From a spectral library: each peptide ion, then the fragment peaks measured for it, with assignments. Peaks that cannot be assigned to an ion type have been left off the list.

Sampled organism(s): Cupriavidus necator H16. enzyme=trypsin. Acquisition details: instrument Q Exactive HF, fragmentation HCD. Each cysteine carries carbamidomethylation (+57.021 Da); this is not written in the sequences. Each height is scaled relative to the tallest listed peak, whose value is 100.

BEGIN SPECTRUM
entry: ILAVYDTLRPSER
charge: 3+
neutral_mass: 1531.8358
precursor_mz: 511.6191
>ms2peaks
136.076 [5] [immonium Y]
143.118 [5] [int AV-CO]
157.134 [1] [int LA-CO]
171.113 [3] [int AV]
175.119 [9] [y1+]
185.129 [2] [int LA]
199.181 [29] [a2+]
227.175 [13] [b2+]
298.212 [3] [b3+]
429.743 [12] [y7++]
487.256 [2] [y8++]
488.247 [5] [y4+]
560.277 [1] [y9-NH3++]
568.788 [13] [y9++]
618.322 [16] [y10++]
627.319 [1] [y5-NH3+]
644.838 [1] [y11-H2O++]
645.333 [1] [y11-NH3++]
653.841 [100] [y11++]
710.383 [27] [y12++]
740.405 [1] [y6-NH3+]
841.455 [1] [y7-NH3+]
956.479 [2] [y8-NH3+]
1119.543 [3] [y9-NH3+]
END SPECTRUM
Confidence: 99%

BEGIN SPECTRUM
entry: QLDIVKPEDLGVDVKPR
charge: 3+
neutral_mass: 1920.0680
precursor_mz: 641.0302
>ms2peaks
175.119 [8] [y1+]
201.123 [9] [int LD-CO]
214.155 [29] [a2+]
224.140 [8] [b2-H2O+]
225.123 [7] [b2-NH3+]
228.171 [10] [int VK]
229.118 [11] [int LD]
242.150 [11] [b2+]
250.171 [10] [y4++]
272.172 [14] [y2+]
307.684 [14] [y5++]
339.166 [10] [b3-H2O+]
340.150 [8] [b3-NH3+]
342.129 [7] [int PED]
357.177 [7] [b3+]
357.218 [9] [y6++]
385.729 [10] [y7++]
400.266 [14] [y3+]
442.271 [10] [y8++]
452.251 [10] [b4-H2O+]
453.231 [13] [b4-NH3+]
499.335 [30] [y4+]
510.772 [6] [b9-H2O++]
551.319 [10] [b5-H2O+]
612.832 [36] [y11++]
614.362 [45] [y5+]
635.026 [59] [parent-H2O+++]
635.359 [100] [parent-NH3+++]
676.880 [32] [y12++]
713.429 [9] [y6+]
726.413 [12] [y13++]
726.914 [12] [y13++ isotope]
770.452 [38] [y7+]
782.957 [5] [y14++]
840.469 [29] [y15++]
883.536 [10] [y8+]
998.567 [7] [y9+]
1021.519 [16] [b9-NH3+]
1224.658 [34] [y11+]
END SPECTRUM
Confidence: 99%

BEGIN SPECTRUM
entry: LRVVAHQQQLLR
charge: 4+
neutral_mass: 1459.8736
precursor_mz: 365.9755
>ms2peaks
101.071 [21] [immonium Q]
110.072 [26] [immonium H]
112.087 [2] [immonium R-NH3]
158.093 [8] [y1-NH3+]
175.119 [48] [y1+]
181.108 [5] [int AH-CO]
209.104 [25] [int AH]
253.166 [23] [b2-NH3+]
257.125 [5] [int QQ]
270.193 [27] [b2+]
271.177 [8] [y2-NH3+]
288.203 [100] [y2+]
338.716 [7] [b6++]
341.266 [7] [a3+]
369.261 [18] [b3+]
401.287 [37] [y3+]
402.746 [34] [b7++]
458.261 [13] [b8-NH3++]
466.775 [47] [b8++]
468.330 [5] [b4+]
488.770 [7] [y8-NH3++]
512.320 [12] [y4-NH3+]
522.292 [15] [b9-NH3++]
529.346 [4] [y4+]
530.805 [16] [b9++]
539.367 [14] [b5+]
648.432 [2] [a6+]
676.425 [29] [b6+]
768.435 [8] [y6-NH3+]
804.484 [5] [b7+]
END SPECTRUM
Confidence: 99%

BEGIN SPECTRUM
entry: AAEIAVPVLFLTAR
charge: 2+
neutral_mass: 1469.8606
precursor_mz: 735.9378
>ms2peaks
102.055 [4] [immonium E]
115.087 [5] [a2+]
120.081 [3] [immonium F]
143.081 [16] [b2+]
169.134 [2] [int VP-CO]
171.113 [2] [int AV]
175.119 [4] [y1+]
185.128 [3] [int IA]
197.128 [4] [int VP]
201.087 [4] [int AE]
215.139 [3] [int LT]
243.134 [3] [int EI]
272.124 [27] [b3+]
284.197 [2] [int IAV]
296.160 [3] [int AEI-H2O]
310.211 [2] [int PVL]
314.171 [8] [int AEI]
347.204 [1] [y3+]
357.213 [4] [a4+]
367.197 [2] [b4-H2O+]
385.208 [12] [b4+]
428.250 [6] [a5+]
438.233 [2] [b5-H2O+]
456.245 [18] [b5+]
458.784 [2] [y8++]
460.287 [2] [y4+]
527.319 [3] [a6+]
555.314 [4] [b6+]
607.357 [3] [y5+]
720.440 [2] [y6+]
819.511 [2] [y7+]
899.540 [2] [y8-NH3+]
916.561 [100] [y8+]
1015.630 [18] [y9+]
1086.667 [24] [y10+]
1199.752 [5] [y11+]
END SPECTRUM
Confidence: 99%

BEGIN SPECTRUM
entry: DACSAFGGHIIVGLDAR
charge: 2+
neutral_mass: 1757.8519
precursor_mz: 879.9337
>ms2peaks
133.043 [19] [immonium C(cam)]
159.076 [6] [a2+]
175.119 [13] [y1+]
187.071 [9] [b2+]
246.156 [100] [y2+]
248.070 [3] [int CS]
251.150 [4] [int HI]
319.107 [6] [a3+]
344.157 [5] [y3-NH3+]
347.102 [20] [b3+]
361.183 [11] [y3+]
416.123 [6] [b4-H2O+]
434.134 [7] [b4+]
474.267 [4] [y4+]
477.176 [3] [a5+]
487.160 [20] [b5-H2O+]
497.295 [4] [y9++]
505.171 [10] [b5+]
531.289 [44] [y5+]
554.317 [5] [y11++]
627.851 [14] [y12++]
630.357 [35] [y6+]
652.239 [3] [b6+]
663.369 [9] [y13++]
706.885 [11] [y14++]
743.441 [45] [y7+]
786.901 [16] [y15++]
822.419 [9] [y16++]
856.525 [28] [y8+]
870.930 [8] [parent-H2O++]
871.428 [10] [parent-H2O++ isotope]
875.344 [11] [a9+]
903.341 [28] [b9+]
988.429 [6] [a10+]
993.583 [22] [y9+]
1016.425 [25] [b10+]
1050.606 [19] [y10+]
1107.627 [68] [y11+]
1129.509 [19] [b11+]
1228.579 [16] [b12+]
1254.695 [43] [y12+]
1285.598 [3] [b13+]
1325.731 [16] [y13+]
1398.687 [5] [b14+]
1412.763 [16] [y14+]
1513.712 [16] [b15+]
END SPECTRUM
Confidence: 99%